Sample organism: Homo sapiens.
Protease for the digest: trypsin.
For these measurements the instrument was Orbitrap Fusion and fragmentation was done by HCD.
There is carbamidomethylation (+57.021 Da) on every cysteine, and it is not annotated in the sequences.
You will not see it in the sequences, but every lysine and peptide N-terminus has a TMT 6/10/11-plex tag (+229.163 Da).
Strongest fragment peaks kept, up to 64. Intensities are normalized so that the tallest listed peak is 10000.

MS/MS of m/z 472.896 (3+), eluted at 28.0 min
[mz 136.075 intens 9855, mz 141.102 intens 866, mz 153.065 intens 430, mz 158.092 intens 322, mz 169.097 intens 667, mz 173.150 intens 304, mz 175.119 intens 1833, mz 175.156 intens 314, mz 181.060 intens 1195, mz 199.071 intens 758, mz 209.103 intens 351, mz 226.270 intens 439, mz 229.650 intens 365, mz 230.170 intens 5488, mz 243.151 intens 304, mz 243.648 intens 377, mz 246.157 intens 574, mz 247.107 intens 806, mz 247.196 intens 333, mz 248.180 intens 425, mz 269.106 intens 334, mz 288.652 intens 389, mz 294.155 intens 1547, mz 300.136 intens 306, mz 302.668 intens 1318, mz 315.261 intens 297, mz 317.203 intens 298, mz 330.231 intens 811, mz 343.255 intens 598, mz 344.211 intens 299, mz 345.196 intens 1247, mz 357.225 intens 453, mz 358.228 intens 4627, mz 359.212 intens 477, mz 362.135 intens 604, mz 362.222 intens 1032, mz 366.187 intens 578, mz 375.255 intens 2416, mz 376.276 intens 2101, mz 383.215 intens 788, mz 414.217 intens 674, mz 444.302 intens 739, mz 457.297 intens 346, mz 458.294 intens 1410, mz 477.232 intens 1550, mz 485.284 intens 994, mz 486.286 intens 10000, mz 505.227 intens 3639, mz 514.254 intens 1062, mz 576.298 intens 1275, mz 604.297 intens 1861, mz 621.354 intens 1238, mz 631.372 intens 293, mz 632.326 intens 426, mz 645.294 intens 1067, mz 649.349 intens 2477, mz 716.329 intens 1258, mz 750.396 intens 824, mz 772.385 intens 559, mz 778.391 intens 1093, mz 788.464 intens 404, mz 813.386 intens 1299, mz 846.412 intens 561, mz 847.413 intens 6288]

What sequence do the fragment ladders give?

The neutral mass is 1415.666 Da for the 3+ precursor at m/z 472.896.

y ladder from the C-terminus, baseline water + proton = 19.018:
y1 175.119: +156.101 = R
y2 246.157: +71.038 = A
y3 383.215: +137.058 = H
y4 514.254: +131.039 = M
y5 645.294: +131.040 = M
y6 716.329: +71.035 = A
y7 813.386: +97.057 = P
Remainder from the last y ion to MH+: 603.29 = an unresolved gap

The b-ion series, read from the N-terminus, with a start of 1.007 (one proton):
b1 345.196: +344.189 = D with the terminal +229.16
b2 505.227: +160.031 = C(+57.02)
b3 604.297: +99.070 = V
b5 772.385: +168.088 = a gap consistent with A + P

The matching sequence is DCVPAMMHAR, which has a calculated mass of 1415.667 Da.

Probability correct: 0.99
Ion assignments: 158.092: y1-NH3; 175.119: y1; 230.170: intact tag; 246.157: y2; 300.136: int PAM; 317.203: a1; 345.196: b1; 366.187: y3-NH3; 383.215: y3; 477.232: a2; 505.227: b2; 514.254: y4; 576.298: a3; 604.297: b3; 645.294: y5; 716.329: y6; 772.385: b5; 813.386: y7